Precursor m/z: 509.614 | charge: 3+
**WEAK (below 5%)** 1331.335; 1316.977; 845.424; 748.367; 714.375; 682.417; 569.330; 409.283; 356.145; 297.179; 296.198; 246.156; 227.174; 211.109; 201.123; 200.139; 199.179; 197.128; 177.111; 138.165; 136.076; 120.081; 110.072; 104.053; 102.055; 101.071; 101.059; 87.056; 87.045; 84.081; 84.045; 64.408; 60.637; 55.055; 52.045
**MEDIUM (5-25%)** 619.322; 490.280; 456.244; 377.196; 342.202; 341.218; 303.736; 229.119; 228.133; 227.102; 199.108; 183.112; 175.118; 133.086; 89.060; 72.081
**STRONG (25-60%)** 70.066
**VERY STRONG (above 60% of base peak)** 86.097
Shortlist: {"LDLLNLPEELMAR": "firm"}
Elemental formula: C67H115N17O21S; Share of listed intensity explained: 75%; Neutral mass: 1525.820 Da
Fragment matches:
175.118 → y1
246.156 → y2
377.196 → y3
490.280 → y4
619.322 → y5
748.367 → y6
845.424 → y7
229.119 → b2
342.202 → b3
569.330 → b5
682.417 → b6
211.109 → b2-H2O
201.123 → a2
199.108 → PE-CO internal
199.179 → LL-CO internal
200.139 → LN-CO internal
227.102 → PE internal
227.174 → LL internal
228.133 → LN internal
341.218 → LLN internal
356.145 → PEE internal
456.244 → DLLN internal
70.066 → imm. P
84.045 → imm. E-H2O
86.097 → imm. L/I
87.056 → imm. N
102.055 → imm. E
104.053 → imm. M

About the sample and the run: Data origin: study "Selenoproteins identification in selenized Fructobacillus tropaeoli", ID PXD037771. Organism: Fructobacillus tropaeoli. The sample: strain: CRL 2034; material: cell-free extract; medium: MRSf; time: 24 h growth; extract: size-exclusion chromatography selenium peak fraction, trypsin digest. For digestion, trypsin was used. Measured on Q Exactive HF (HCD).